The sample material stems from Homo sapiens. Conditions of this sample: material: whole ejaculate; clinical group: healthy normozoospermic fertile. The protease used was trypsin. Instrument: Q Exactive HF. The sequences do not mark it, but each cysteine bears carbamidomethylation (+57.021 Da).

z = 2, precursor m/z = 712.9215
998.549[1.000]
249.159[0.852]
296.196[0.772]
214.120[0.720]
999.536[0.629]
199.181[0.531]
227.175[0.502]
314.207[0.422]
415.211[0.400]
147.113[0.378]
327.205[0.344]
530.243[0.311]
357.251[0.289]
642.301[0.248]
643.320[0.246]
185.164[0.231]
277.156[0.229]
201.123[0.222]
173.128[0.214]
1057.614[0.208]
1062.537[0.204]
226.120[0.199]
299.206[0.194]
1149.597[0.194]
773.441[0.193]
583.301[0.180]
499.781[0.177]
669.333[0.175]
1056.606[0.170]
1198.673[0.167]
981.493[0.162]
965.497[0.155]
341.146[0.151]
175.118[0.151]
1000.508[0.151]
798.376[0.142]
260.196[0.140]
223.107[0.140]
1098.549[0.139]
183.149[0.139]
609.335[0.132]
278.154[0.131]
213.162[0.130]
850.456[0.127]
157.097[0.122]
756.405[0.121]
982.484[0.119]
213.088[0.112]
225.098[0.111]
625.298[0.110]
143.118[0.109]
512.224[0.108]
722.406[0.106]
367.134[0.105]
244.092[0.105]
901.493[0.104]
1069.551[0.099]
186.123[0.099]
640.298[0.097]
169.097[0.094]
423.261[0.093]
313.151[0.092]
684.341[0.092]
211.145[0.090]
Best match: ILSIPQSSLEPLK
Estimated probability: 0.99
PTMs: none
Formula: C65H113N15O20
Calculated mass: 1423.8286 Da
Intensity explained: 34%
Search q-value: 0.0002
Protein match: Long-chain-fatty-acid--CoA ligase ACSBG2 (ACSBG2, Q5FVE4)
Position in protein: 167-179
Species: Homo sapiens
Ions assigned: y1 (147.113) | a2 (199.181) | b2 (227.175) | y2 (260.196) | b3-H2O (296.196) | internal PQS (313.151) | b3 (314.207) | y3 (357.251) | y9(2+) (499.781) | b7-NH3 (722.406) | y7-NH3 (756.405) | y7 (773.441) | y8 (901.493) | y9 (998.549) | y11 (1198.673)